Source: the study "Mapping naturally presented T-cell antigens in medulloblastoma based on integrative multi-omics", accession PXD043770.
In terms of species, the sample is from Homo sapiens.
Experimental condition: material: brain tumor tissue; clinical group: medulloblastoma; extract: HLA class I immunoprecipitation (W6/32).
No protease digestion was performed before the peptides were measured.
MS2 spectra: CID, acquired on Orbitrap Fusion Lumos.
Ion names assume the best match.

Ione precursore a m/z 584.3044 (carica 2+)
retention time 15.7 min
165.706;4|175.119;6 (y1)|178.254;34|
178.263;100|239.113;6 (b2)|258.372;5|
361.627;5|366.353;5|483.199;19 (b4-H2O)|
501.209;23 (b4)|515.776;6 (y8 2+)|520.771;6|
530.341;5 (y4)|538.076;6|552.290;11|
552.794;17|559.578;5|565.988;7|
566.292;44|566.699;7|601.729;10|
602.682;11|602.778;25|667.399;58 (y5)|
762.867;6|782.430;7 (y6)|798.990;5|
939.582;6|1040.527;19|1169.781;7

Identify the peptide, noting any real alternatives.
HTFDHINKR (99%)

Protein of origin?
E3 ubiquitin-protein ligase UBR3 (UBR3, Q6ZT12), residues 1872 to 1880.